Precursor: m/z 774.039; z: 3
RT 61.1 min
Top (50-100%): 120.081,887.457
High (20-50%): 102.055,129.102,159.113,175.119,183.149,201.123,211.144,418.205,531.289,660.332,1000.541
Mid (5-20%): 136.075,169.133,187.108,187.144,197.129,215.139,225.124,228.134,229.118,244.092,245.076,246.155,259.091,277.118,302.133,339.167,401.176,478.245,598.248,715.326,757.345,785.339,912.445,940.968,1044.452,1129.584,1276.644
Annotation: 102.055: imm(E), 120.081: imm(F), 159.113: a2, 175.119: y1, 187.108: b2, 201.123: int VE-CO, 228.134: int LN, 229.118: int VE, 244.092: int NE, 245.076: int DE, 259.091: int EE, 277.118: int FE, 302.133: b3, 401.176: y3-NH3, 418.205: y3, 531.289: y4, 598.248: b6-H2O, 660.332: y5, 715.326: b7, 757.345: y6-NH3, 887.457: y7, 1000.541: y8, 1044.452: b10, 1129.584: y9, 1276.644: y10
Best match: SVDEQGVEEAFELLNEINER, probability 0.99
Modifications: none | Molecular formula: C98H154N26O39 | Theoretical neutral mass: 2319.0866 Da | Intensity explained: 72% | Bond coverage: 11 of 19 | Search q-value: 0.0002

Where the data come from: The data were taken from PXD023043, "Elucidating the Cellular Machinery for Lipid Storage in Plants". organism=Nicotiana benthamiana. The digest was prepared with trypsin. Analysis was carried out on Q Exactive.